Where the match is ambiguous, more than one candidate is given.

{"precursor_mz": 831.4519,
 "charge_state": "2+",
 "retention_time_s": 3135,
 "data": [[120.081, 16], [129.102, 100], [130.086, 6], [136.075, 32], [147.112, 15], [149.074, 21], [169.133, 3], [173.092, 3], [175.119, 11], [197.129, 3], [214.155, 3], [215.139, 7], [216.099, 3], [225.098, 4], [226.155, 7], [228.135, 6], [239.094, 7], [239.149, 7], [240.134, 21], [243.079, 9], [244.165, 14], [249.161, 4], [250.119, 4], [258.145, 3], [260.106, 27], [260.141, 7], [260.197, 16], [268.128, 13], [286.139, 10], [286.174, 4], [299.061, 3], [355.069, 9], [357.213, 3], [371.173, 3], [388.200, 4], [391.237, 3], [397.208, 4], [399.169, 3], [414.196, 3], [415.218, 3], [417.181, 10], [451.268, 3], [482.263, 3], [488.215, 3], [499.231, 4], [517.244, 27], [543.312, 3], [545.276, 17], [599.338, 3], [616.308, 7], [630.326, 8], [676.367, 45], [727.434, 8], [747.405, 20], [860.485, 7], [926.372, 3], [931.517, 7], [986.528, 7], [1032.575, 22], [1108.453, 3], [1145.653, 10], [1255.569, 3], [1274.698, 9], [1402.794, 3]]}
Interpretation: MQKEITALAPSTMKI
Chance of being right: 99%
PTMs: none | Formula: C72H128N18O22S2 | Explained intensity: 44% | Order taken from the database: M1-Q2, P10-T12, K14-I15
Fragment ions:
260.197  y2
391.237  y3
676.367  y6
747.405  y7
860.485  y8
931.517  y9
1032.575  y10
1145.653  y11
1274.698  y12
1402.794  y13
260.106  b2
388.200  b3
517.244  b4
630.326  b5
986.528  b9
243.079  b2-NH3
371.173  b3-NH3
499.231  b4-H2O
268.128  PST-H2O internal
286.139  PST internal
286.174  ITA internal
357.213  TALA internal
415.218  EITA internal
417.181  PSTM internal
545.276  PSTMK internal

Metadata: The analysed material came from Homo sapiens. Recorded for this sample: clinical group: rheumatoid arthritis; material: CD4+ T cells; method: LC-MS/MS Q Exactive. Peptide fragmentation: HCD.